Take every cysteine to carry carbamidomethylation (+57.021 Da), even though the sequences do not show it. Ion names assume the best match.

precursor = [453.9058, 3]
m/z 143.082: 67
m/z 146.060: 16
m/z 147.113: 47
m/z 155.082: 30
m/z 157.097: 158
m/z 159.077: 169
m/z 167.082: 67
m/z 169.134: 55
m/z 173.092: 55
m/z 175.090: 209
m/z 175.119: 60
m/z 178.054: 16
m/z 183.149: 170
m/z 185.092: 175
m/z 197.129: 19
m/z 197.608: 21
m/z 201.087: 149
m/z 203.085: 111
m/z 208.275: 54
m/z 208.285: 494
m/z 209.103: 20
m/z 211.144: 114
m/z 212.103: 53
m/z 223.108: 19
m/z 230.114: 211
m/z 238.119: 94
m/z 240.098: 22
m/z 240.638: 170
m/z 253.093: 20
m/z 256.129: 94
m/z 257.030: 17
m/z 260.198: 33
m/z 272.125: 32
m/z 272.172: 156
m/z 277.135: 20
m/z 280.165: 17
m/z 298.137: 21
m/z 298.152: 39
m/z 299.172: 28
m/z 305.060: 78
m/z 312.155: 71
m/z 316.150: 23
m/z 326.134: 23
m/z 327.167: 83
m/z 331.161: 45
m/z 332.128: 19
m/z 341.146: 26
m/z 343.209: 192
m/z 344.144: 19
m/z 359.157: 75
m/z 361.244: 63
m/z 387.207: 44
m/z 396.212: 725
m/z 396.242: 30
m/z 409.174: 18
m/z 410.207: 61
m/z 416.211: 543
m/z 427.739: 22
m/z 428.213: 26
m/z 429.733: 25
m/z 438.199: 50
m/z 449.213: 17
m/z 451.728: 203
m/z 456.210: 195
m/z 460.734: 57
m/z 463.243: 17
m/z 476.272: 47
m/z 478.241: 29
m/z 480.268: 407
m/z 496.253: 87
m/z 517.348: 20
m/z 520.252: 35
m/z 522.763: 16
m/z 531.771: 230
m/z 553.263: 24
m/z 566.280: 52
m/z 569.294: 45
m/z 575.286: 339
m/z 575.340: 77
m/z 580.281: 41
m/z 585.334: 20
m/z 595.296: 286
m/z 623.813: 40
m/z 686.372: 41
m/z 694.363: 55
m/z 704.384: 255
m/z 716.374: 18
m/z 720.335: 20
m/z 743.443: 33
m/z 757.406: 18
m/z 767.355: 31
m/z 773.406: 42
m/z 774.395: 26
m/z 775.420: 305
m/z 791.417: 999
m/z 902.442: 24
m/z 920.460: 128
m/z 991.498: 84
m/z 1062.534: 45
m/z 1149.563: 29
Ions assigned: 175.119 y(1), 272.172 y(2), 343.209 y(3), 480.268 y(4), 240.638 y(4)^2+, 595.296 y(5), 298.152 y(5)^2+, 694.363 y(6), 791.417 y(7), 396.212 y(7)^2+, 920.460 y(8), 460.734 y(8)^2+, 991.498 y(9), 496.253 y(9)^2+, 1062.534 y(10), 531.771 y(10)^2+, 1149.563 y(11), 575.286 y(11)^2+, 623.813 y(12)^2+, 416.211 y(12)^3+, 211.144 b(2), 569.294 b(6), 463.243 y(4)-NH3, 773.406 y(7)-H2O, 774.395 y(7)-NH3, 387.207 y(7)-H2O^2+, 902.442 y(8)-H2O, 451.728 y(8)-H2O^2+, 522.763 y(10)-H2O^2+, 566.280 y(11)-H2O^2+, 280.165 b(3)-H2O, 183.149 a(2), 143.082 internal AA, 157.097 internal PS-CO, 159.077 internal SA, 167.082 internal PS-H2O, 169.134 internal PV-CO, 173.092 internal AE-CO, 185.092 internal PS, 197.129 internal PV, 201.087 internal AE, 209.103 internal HA, 212.103 internal SAA-H2O, 230.114 internal SAA, 238.119 internal PSA-H2O, 253.093 internal DH, 256.129 internal PSA, 272.125 internal AAE, 312.155 internal PVD, 327.167 internal PSAA, 359.157 internal SAAE, 449.213 internal PVDH, 456.210 internal PSAAE, 520.252 internal PVDHA, 553.263 internal PSAAEP
ID: LPSAAEPVDHAPR
Reliability: 99%
PTMs: none
Chemical formula: C59H94N18O19
Theoretical neutral mass: 1358.6943 Da
Error: +1.0 ppm
Bonds covered: 12 of 12
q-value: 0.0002
Source protein: Extracellular serine/threonine protein kinase FAM20C (Fam20c, Q5MJS3)
Organism: Mus musculus

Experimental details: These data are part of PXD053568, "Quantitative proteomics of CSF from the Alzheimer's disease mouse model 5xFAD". Biological source: Mus musculus. The sample: material: cerebrospinal fluid. The digestion used trypsin. MS instrument: Q Exactive HF | fragmentation: HCD.